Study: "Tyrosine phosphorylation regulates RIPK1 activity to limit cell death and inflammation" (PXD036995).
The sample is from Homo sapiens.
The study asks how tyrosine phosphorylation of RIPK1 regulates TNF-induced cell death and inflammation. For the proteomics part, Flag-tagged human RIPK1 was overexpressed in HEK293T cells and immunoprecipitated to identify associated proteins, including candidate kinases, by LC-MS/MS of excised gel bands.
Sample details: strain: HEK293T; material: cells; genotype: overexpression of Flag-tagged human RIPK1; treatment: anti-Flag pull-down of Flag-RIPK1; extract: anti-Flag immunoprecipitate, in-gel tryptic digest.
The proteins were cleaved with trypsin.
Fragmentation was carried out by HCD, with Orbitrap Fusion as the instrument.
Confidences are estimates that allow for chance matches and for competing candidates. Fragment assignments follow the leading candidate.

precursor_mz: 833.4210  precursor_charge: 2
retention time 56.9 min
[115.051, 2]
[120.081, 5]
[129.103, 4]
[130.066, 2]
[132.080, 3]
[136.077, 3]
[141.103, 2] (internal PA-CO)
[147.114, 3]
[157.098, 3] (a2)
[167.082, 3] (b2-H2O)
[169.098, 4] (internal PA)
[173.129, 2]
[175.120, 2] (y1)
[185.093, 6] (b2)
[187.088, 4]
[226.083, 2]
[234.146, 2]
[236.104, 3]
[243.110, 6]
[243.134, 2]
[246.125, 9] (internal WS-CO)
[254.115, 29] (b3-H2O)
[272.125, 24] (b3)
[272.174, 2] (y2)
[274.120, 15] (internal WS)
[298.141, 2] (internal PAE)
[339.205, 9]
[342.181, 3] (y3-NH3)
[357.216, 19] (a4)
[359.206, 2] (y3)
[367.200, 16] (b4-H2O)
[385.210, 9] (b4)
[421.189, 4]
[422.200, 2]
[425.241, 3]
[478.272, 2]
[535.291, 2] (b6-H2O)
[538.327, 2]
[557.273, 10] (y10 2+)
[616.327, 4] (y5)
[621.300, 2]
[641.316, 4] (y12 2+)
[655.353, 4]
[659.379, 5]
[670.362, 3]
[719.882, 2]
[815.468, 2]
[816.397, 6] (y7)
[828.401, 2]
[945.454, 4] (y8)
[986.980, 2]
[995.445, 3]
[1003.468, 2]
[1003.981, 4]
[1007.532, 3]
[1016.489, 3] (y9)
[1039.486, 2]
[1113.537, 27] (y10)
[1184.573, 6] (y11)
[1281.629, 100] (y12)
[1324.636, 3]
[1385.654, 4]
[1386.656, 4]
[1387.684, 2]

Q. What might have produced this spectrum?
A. PSSIPAPAEAEAWSPR (prob. 0.99)

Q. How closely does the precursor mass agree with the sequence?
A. Calculated m/z 833.4152 implies an error of +7.0 ppm.

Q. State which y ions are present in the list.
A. y1, y2, y3, y5, y7, y8, y9, y10, y11 and y12.

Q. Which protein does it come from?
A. Interleukin-1 receptor-associated kinase 1 (IRAK1, P51617), residues 118 to 133.